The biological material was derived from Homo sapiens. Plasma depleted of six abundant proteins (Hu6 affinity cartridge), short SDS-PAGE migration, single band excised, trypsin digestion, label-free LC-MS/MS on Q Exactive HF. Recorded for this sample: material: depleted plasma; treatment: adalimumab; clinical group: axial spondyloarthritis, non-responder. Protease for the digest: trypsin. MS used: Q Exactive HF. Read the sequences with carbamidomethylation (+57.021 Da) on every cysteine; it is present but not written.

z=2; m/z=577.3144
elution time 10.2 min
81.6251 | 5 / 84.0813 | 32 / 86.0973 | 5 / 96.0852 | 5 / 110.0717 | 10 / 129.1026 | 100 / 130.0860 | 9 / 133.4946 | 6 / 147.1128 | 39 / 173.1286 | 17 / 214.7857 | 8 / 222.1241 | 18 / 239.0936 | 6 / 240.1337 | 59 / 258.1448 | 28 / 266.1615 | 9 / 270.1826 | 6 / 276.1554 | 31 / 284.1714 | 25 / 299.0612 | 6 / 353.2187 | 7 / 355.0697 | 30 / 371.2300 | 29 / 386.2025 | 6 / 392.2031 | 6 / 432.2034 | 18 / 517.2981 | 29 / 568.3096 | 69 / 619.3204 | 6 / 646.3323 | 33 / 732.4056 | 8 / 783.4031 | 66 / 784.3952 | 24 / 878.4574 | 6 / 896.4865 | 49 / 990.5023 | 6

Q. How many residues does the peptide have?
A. 9 residues.

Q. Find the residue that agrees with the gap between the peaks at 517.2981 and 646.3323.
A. A difference of 129.0342 is observed; it matches glutamate (E), residue mass 129.0426.

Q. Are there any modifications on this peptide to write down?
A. Yes. On the peptide: deamidation on Q1.

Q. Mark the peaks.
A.
y1	147.1128
y2	276.1554
y4	517.2981
y5	646.3323
y6	783.4031
y6 2+	392.2031
y7	896.4865
b2	258.1448
b3	371.2300
y1-H2O	129.1026
y1-NH3	130.0860
y3-H2O	386.2025
b2-H2O	240.1337
b3-H2O	353.2187
b5-H2O	619.3204
b6-H2O	732.4056
precursor-H2O 2+	568.3096
imm. K-NH3	84.0813
imm. L/I	86.0973
imm. H	110.0717

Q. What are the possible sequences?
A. Q[Deamidated]KLHELQEK [high, 98%]

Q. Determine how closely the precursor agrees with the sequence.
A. The calculated m/z equals 577.3142; accordingly, the error equals +0.3 ppm.

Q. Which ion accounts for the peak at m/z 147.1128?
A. The identity of the m/z 147.1128 peak is y1: the last residue (K), charge 1+.

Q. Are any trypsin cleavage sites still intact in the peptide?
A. The chain stayed uncut after K2, which makes 1.

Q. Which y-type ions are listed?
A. y1, y2, y4, y5, y6 and y7.